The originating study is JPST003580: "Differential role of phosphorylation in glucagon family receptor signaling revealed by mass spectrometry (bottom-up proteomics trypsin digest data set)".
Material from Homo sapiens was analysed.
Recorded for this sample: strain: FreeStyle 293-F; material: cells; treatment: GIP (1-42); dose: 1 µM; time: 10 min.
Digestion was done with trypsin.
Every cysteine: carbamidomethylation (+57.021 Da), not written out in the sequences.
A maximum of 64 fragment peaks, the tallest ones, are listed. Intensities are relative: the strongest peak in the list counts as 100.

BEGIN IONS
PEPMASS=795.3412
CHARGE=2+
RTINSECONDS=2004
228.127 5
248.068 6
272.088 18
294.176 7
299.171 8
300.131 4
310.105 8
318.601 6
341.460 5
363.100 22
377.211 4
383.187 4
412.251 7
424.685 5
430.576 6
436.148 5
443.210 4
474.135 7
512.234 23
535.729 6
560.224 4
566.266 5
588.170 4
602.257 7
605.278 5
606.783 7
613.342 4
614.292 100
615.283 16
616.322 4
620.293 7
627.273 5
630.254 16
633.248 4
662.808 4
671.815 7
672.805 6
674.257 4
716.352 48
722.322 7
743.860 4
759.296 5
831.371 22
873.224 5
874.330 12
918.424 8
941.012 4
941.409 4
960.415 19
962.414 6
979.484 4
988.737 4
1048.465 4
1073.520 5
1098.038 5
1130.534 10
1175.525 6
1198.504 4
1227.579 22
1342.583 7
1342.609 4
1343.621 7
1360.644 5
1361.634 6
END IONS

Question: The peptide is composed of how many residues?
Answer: 14 amino acid residues.

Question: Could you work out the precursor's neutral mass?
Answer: A neutral mass of 1588.668 Da follows from (m/z − 1.00728) × 2.

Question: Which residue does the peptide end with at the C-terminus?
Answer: That is arginine (R).

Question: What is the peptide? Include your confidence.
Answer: SCDPGLEDPCGLNR (0.99)

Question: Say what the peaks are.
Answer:
mz,ion
248.068,b2
363.100,b3
512.234,int(PGLED)
602.257,a6
605.278,y11-H2O^2
614.292,y11^2
630.254,b6
662.808,y12-H2O^2
671.815,y12^2
716.352,y6
759.296,b7
831.371,y7
874.330,b8
960.415,y8
1073.520,y9
1130.534,y10
1227.579,y11
1342.609,y12